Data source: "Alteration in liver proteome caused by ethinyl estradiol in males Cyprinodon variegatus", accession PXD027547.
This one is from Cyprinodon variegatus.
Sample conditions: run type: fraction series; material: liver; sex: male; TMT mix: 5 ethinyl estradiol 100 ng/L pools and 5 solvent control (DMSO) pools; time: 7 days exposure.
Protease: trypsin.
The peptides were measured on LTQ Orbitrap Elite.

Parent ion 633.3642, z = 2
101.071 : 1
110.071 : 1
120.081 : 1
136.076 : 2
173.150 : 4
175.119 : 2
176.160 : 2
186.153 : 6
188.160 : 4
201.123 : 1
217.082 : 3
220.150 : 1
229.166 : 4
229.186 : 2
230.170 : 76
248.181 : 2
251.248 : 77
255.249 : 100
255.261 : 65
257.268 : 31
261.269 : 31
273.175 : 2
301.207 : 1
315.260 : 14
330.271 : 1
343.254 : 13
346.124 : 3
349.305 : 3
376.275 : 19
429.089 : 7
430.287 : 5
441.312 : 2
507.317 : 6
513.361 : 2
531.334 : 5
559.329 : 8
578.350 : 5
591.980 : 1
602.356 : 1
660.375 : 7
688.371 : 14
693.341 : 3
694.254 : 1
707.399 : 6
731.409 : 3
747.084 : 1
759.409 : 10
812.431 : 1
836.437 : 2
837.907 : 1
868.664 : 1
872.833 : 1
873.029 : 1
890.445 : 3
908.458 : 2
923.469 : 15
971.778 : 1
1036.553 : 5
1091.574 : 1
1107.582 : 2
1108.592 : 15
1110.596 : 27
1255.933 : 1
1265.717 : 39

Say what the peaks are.
y(1) +K[+229.1629] (376.275), y(2) +M (507.317), y(3) +A (578.350), y(4) +E (707.399), y(5) +E (836.437), y(6) +S (923.469), b(1) +[+229.1629]-I (343.254), b(2) +S (430.287), b(3) +E (559.329), b(4) +E (688.371), b(5) +A (759.409), b(6) +M (890.445), a(1) (315.260), a(3) (531.334), a(4) (660.375), a(5) (731.409), p (1265.717), tag ion (230.170)

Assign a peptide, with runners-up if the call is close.
[+229.1629]-ISEEAMK[+229.1629]
Posterior probability: 99%
Other contenders: none found